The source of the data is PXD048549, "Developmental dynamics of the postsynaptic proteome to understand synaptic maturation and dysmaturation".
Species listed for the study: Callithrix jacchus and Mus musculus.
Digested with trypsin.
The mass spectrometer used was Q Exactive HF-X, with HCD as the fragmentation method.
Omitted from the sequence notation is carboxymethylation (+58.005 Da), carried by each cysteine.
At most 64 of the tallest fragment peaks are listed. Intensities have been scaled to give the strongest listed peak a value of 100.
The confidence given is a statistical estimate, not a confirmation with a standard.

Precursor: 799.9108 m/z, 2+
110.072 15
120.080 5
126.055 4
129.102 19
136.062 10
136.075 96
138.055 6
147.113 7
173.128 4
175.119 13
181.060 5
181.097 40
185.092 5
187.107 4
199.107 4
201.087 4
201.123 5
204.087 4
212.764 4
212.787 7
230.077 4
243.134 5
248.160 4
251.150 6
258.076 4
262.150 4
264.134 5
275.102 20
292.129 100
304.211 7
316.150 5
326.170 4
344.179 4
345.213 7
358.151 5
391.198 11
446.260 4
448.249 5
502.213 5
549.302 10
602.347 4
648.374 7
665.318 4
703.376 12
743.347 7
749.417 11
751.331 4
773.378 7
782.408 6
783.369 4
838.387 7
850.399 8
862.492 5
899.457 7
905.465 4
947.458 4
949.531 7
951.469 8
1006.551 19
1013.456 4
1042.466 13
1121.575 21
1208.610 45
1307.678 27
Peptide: YQVSDGSLTVTSVSR - 90%
Modifications: none | Elemental formula: C67H111N19O26 | Calculated mass: 1597.7948 Da | Intensity explained: 59% | Bonds covered: 12 of 14 | Measured neutral mass: 1597.807 Da | Order taken from the database: Y1-Q2, S12-V13
Identified fragments: 136.075 [immonium Y], 173.128 [internal-SL-CO], 175.119 [y1+], 187.107 [internal-VS], 201.123 [internal-SL], 262.150 [y2+], 264.134 [a2+], 275.102 [b2-NH3+], 292.129 [b2+], 391.198 [b3+], 448.249 [y4+], 549.302 [y5+], 648.374 [y6+], 749.417 [y7+], 850.399 [b8+], 862.492 [y8+], 949.531 [y9+], 1006.551 [y10+], 1121.575 [y11+], 1208.610 [y12+], 1307.678 [y13+]